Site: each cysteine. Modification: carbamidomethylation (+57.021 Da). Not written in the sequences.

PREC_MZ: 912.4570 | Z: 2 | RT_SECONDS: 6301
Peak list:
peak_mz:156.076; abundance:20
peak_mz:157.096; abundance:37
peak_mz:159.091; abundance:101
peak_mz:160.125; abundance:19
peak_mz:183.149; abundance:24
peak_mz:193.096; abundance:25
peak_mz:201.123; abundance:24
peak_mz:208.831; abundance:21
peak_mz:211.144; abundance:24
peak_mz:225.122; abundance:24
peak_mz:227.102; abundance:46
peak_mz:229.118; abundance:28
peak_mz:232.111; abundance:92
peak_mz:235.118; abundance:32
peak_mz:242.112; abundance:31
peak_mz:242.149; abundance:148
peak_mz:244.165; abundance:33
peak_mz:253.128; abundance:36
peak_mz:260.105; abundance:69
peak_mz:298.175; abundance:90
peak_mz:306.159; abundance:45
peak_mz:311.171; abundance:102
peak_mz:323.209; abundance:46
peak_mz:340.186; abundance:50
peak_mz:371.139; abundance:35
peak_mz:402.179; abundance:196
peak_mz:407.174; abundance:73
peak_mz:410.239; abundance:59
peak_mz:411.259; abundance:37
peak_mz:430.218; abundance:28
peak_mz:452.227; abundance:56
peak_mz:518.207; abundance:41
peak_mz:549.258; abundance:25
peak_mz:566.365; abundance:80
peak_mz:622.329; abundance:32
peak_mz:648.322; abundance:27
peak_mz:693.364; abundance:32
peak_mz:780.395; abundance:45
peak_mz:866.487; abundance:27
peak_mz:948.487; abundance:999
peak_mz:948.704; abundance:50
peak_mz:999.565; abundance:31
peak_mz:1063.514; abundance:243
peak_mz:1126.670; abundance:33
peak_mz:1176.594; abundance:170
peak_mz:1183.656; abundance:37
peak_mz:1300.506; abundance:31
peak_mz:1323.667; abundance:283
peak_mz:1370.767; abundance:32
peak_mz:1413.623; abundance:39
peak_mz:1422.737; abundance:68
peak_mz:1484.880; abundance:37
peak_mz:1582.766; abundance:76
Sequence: LQCVFLDPASAGIGYGR
Estimated confidence: very strong
Modifications: only the fixed ones
Chemical formula: C81H126N22O24S
Explained intensity: 66%
From protein: Rho GTPase-activating protein 35 (ARHGAP35, Q9NRY4)
Measured neutral mass: 1822.899 Da
Order not shown by the fragments: L1-Q2, P8-A9, G12-I13, G14-R17
Fragment assignments:
y4 452.227
y6 622.329
y7 693.364
y8 780.395
y10 948.487
y11 1063.514
y12 1176.594
y13 1323.667
y14 1422.737
y15 1582.766
b2 242.149
b3 402.179
b5 648.322
b2-NH3 225.122
int LD-CO 201.123
int LD 229.118
int CV-CO 232.111
int CV 260.105
int CVF 407.174

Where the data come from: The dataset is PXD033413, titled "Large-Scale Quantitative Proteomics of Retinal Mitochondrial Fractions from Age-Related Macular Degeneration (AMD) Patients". This one is from Homo sapiens. The sample: material: retinal pigment epithelium, organelle-enriched fraction; clinical group: early AMD (Minnesota Grading System stage 2). The digesting enzyme was trypsin. Instrument of acquisition: Orbitrap Fusion Lumos.